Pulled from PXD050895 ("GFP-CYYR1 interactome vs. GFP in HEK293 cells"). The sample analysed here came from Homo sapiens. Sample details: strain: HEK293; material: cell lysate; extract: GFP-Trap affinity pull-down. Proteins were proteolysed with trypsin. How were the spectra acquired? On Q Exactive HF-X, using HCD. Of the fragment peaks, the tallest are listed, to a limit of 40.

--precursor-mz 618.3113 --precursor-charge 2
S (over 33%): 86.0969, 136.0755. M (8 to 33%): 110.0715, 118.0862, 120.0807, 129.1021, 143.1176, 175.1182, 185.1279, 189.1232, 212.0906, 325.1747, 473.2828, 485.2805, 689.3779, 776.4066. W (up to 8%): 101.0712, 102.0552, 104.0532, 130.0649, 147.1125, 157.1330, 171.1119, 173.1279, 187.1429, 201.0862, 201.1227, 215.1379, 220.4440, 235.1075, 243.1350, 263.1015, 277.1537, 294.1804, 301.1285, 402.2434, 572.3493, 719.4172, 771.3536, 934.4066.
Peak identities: 86.0969 is immonium L/I | 136.0755 is immonium Y | 189.1232 is y2 | 118.0862 is y1 | 185.1279 is LA internal | 215.1379 is a2 | 771.3536 is b7 | 102.0552 is immonium E | 157.1330 is LA-CO internal | 171.1119 is y2-H2O | 934.4066 is b8 | 243.1350 is b2 | 277.1537 is LY internal
Best candidate: LEENGDLYLAV
Est. probability: 99%
Mods: none
Formula: C55H86N12O20
Theoretical neutral mass: 1234.6081 Da
Mass error: -0.1 ppm
Matched intensity: 49%
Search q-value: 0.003
Protein match: WD repeat-containing protein 41 (WDR41, Q9HAD4)
Position in protein: 449-459